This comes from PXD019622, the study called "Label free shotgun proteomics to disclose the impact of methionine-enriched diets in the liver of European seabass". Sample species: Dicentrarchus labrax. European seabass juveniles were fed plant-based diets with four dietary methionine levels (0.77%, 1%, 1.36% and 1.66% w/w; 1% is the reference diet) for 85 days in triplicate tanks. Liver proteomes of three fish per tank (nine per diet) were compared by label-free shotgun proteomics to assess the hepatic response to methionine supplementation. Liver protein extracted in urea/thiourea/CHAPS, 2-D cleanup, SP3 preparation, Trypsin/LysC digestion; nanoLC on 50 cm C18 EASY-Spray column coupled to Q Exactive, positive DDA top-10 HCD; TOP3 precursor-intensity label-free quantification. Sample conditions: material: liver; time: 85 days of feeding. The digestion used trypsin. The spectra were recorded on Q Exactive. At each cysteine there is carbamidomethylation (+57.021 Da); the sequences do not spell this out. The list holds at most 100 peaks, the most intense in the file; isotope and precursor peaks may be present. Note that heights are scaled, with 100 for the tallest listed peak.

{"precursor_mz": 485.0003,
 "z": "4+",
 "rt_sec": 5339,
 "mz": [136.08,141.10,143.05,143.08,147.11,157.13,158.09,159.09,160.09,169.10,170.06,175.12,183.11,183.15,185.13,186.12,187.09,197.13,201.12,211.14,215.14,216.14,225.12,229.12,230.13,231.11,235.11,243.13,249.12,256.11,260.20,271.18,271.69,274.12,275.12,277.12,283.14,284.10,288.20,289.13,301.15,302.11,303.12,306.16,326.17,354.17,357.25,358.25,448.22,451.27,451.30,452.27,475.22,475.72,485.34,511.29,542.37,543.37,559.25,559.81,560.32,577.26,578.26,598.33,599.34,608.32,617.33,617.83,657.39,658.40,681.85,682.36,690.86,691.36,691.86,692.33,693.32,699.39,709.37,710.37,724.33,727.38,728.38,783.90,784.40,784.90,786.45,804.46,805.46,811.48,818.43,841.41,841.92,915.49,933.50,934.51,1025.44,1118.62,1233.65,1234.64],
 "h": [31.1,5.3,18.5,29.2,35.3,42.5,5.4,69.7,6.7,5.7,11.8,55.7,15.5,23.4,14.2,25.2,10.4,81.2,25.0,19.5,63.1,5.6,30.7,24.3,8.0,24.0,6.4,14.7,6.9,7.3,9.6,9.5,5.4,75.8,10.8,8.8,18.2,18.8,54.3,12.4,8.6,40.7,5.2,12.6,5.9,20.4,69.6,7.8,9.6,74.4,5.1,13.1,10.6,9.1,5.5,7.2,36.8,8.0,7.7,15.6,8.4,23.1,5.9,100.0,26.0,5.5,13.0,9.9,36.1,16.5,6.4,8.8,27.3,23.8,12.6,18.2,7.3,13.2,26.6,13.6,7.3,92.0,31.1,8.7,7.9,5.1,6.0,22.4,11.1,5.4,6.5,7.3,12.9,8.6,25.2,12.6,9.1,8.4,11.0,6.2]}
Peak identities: imm W = 159.09 | y3 = 357.25 | y5 = 542.37 | y6 = 657.39 | y1 = 147.11 | b2 = 143.08 | y12++ = 690.86 | y8 = 933.50 | y12++ isotope = 691.36 | y7 = 804.46 | y6 isotope = 658.40 | y10++ = 559.81 | y11++ = 617.33 | y14++ isotope = 841.92 | y12++ 2nd isotope = 691.86 | y8 isotope = 934.51 | y7 isotope = 805.46 | y11 = 1233.65 | y11++ isotope = 617.83 | internal FDGK = 448.22 | y2 = 260.20 | y12-H2O++ isotope = 682.36 | y13++ = 783.90 | internal DGK = 301.15 | y8-H2O = 915.49 | y10 = 1118.62 | y10++ isotope = 560.32 | y5 isotope = 543.37 | y13++ isotope = 784.40 | y3 isotope = 358.25 | y14++ = 841.41 | imm W isotope = 160.09 | y12-H2O++ = 681.85 | y11-H2O++ = 608.32 | y5++ = 271.69 | y13++ 2nd isotope = 784.90
Best hit: AAIDWFDGKEFN[Deamidated]GKPIK
How sure: firm
Other possibilities: none
PTMs: deamidation on N12; Elemental formula: C91H133N21O26; Monoisotopic mass: 1935.9731 Da; Intensity explained: 31%; Protein: TAF15 RNA polymerase II, TATA box binding protein (TBP)-associated factor (A0A8C4E7Q0); Residues whose order the peaks leave open: G8-K9, G13-K14